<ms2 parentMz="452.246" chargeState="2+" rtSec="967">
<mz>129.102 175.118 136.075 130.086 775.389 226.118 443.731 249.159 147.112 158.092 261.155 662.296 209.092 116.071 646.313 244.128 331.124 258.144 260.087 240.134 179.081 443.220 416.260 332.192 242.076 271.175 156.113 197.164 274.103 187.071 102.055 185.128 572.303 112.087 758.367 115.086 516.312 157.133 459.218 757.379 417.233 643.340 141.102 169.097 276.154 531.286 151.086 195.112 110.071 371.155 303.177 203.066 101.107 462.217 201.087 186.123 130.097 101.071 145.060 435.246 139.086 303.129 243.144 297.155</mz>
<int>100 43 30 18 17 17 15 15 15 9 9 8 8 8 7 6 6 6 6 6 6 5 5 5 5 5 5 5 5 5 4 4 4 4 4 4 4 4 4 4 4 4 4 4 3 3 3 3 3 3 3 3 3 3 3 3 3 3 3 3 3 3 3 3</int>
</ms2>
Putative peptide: KGSDALANK
Chance of being right: 90%
Chemical formula: C37H66N12O14
Intensity explained: 48%
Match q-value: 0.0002
Stretches of unproven order: S3-D4
Fragment ions:
101.107,a1
129.102,y1-H2O
130.086,y1-NH3
147.112,y1
169.097,b2-NH3
186.123,b2
242.076,int GSD-H2O
243.144,y2-H2O
244.128,y2-NH3
260.087,int GSD
261.155,y2
274.103,int SDA
331.124,int GSDA
332.192,y3
371.155,b4-NH3
443.731,precursor-NH3++
459.218,b5
516.312,y5
572.303,b6
643.340,b7
757.379,b8
758.367,y8-NH3
775.389,y8

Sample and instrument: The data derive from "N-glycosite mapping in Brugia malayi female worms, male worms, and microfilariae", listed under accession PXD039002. Source species: Brugia malayi. Experimental condition: material: microfilariae; time: microfilariae; treatment: PNGase F deglycosylation in 18O water; extract: total tryptic peptides (no enrichment). The digest was prepared with trypsin. Note that the data were acquired on Q Exactive with HCD fragmentation.